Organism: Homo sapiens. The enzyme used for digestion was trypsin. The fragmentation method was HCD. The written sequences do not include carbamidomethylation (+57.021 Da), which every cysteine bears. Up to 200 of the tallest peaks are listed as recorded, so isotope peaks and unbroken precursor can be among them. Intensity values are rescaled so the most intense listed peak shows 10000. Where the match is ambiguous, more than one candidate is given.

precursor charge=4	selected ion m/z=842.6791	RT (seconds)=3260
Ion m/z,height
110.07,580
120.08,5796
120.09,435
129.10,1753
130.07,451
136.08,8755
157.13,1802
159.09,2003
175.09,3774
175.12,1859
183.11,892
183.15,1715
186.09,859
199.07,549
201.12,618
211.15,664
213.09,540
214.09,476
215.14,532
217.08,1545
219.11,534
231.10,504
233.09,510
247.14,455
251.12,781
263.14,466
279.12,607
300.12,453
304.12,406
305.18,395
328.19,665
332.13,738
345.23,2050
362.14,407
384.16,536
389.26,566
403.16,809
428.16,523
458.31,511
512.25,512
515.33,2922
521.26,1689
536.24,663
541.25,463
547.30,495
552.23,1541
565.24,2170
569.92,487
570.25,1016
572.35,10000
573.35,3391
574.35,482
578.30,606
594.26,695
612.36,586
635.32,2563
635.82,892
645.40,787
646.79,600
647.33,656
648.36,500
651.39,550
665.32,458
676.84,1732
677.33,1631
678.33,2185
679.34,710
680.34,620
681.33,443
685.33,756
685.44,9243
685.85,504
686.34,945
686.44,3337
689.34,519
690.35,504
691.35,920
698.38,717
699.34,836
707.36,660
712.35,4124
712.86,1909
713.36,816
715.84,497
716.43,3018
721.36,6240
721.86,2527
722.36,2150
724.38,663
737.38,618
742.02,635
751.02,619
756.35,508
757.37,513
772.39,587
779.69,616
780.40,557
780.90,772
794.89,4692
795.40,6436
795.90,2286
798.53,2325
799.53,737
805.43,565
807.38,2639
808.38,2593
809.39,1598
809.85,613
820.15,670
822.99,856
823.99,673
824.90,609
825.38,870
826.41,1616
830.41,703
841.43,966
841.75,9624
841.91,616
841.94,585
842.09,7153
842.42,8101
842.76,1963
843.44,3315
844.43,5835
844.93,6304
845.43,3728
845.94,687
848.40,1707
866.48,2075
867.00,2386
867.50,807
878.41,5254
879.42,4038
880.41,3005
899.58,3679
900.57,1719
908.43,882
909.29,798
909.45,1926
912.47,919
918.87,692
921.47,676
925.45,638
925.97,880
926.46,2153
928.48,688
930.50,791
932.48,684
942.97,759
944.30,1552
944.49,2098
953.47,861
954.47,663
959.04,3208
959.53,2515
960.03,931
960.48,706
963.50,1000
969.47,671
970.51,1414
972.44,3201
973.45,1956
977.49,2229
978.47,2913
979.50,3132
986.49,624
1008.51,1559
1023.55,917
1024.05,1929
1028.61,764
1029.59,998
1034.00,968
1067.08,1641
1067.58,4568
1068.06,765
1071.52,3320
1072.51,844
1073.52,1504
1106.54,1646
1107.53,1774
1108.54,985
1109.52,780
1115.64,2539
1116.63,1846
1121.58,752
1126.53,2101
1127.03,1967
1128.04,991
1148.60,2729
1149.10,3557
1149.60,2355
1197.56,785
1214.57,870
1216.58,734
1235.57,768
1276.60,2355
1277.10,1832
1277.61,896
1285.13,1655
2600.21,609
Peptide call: AFLERGHTEIDTAFVYSEGQSETILGGLGLR picked at isotope +1 (prob. 0.85)
Elemental formula: C149H232N40O49 | Calculated monoisotopic mass: 3365.6892 Da | Backbone bonds with an ion: 21 of 30 | Protein: Aldo-keto reductase family 7 member A3 (AKR7A3, O95154) | Residues: 34-64 | Taxon: Homo sapiens | Observed mass: 3366.687 Da (M+1 peak) | Order not fixed by the main ion series: A1-F2, L3-T8, I10-D11, G19-Q20, G29-L30
Ion assignments:
ion	m/z
y1	175.12
y3	345.23
y4	458.31
y5	515.33
y6	572.35
y7	685.44
y8	798.53
y9	899.58
y10	1028.61
y11	1115.64
y18++	963.50
b2	219.11
b8	912.47
b9++	521.26
b11++	635.32
b12++	685.85
b13++	721.36
b14++	794.89
b15++	844.43
b16++	925.97
b17++	969.47
b18++	1034.00
b20++	1126.53
b12-H2O++	676.84
b13-H2O++	712.35
b17-H2O++	960.48
b23-NH3++	1276.60
int. GQ	186.09
int. DT-H2O	199.07
int. TE-H2O	213.09
int. TI	215.14
int. DT	217.08
int. TE	231.10
int. FV	247.14
int. VY	263.14
immonium H	110.07
immonium F	120.08
immonium Y	136.08
y6 13C	573.35
b11++ 13C	635.82
b12-H2O++ 13C	677.33
b12++ 13C	686.34
y7 13C	686.44
b13-H2O++ 13C	712.86
b13-H2O++ 13C2	713.36
b13++ 13C	721.86
b13++ 13C2	722.36
b14++ 13C	795.40
b14++ 13C2	795.90
y8 13C	799.53
b15++ 13C	844.93
b15++ 13C2	845.43
y9 13C	900.57
b20++ 13C	1127.03
b23-NH3++ 13C	1277.10
b23-NH3++ 13C2	1277.61